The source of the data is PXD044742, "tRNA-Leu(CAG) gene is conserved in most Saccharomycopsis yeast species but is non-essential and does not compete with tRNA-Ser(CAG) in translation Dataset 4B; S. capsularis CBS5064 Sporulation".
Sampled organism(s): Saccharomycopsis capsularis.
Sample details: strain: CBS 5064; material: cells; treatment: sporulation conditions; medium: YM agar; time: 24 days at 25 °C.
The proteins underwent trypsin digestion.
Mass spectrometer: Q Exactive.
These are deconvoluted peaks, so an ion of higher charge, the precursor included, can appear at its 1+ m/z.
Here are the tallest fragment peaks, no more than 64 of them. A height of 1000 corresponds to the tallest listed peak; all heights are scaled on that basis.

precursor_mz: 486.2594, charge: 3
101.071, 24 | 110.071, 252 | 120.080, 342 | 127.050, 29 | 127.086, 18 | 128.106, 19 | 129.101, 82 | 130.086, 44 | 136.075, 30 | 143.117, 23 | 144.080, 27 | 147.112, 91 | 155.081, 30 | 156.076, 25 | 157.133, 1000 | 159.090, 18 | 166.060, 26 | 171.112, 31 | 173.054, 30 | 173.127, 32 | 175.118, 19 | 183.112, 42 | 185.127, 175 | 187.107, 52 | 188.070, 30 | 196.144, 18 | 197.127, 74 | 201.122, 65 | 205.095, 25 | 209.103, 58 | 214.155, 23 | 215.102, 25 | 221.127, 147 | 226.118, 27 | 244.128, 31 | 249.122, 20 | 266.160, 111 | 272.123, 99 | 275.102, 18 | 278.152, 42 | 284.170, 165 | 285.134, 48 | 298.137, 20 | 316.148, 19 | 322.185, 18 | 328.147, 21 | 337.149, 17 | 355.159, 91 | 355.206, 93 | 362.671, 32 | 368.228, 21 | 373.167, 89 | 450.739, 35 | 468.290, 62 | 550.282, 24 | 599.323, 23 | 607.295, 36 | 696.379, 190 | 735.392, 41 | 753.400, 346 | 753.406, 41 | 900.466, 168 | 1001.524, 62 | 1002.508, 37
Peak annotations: {"147.112": "y1 +K", "284.170": "y2 +H", "355.206": "y3 +A", "468.290": "y4 +L", "599.323": "y5 +M", "696.379": "y6 +P", "753.406": "y7 +G", "900.466": "y8 +F", "450.739": "y8++", "1001.524": "y9 +T", "185.127": "b2 +AI", "129.101": "y1-H2O", "130.086": "y1-NH3", "266.160": "y2-H2O", "157.133": "a2", "214.155": "a3", "127.086": "int GP-CO", "143.117": "int IG-CO", "155.081": "int GP", "171.112": "int IG", "173.054": "int GD", "173.127": "int VT-CO", "183.112": "int VT-H2O", "187.107": "int DV-CO", "201.122": "int VT", "205.095": "int FG", "209.103": "int AH", "215.102": "int DV", "221.127": "int TF-CO", "249.122": "int TF", "272.123": "int GDV", "298.137": "int DVT-H2O", "316.148": "int DVT", "322.185": "int LAH", "373.167": "int GDVT", "110.071": "imm H", "120.080": "imm F"}
First choice: AIGDVTFGPMLAHK
Match probability: 0.99
Error: +1.3 ppm
Bond coverage: 10 of 13
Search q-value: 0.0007
From protein: Dihydrolipoyl dehydrogenase (DASC09_015950, A0AAV5QH61)
Protein positions: 338-351